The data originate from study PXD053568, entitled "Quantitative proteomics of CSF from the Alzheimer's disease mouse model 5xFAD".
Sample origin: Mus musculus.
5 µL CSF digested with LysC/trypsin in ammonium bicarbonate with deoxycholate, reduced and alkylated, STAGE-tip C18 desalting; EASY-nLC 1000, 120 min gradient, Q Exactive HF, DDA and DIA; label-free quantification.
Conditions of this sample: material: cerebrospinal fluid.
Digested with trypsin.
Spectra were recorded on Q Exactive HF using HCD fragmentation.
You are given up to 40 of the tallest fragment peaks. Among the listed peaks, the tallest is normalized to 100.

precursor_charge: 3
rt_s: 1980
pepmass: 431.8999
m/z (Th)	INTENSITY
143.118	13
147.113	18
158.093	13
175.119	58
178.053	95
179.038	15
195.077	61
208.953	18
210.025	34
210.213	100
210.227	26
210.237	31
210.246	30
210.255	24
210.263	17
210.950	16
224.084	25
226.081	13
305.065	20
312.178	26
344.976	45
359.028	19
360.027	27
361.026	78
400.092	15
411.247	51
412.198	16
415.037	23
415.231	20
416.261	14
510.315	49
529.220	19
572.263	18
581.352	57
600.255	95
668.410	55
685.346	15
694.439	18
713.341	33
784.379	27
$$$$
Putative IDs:
1. C[+57.0215]RDPALAVVHR, probability 0.99
Modified residues: carbamidomethylation on C1
Error: +0.5 ppm
From protein: SPARC-related modular calcium-binding protein 1 (Smoc1, Q8BLY1)
Protein positions: 73-83
Neutral mass: 1292.678 Da
Interpreted peaks:
158.09 → y1-NH3
175.12 → y1
312.18 → y2
411.25 → y3
510.32 → y4
529.22 → b4
572.26 → a5
581.35 → y5
600.26 → b5
685.35 → a6
694.44 → y6
713.34 → b6
784.38 → b7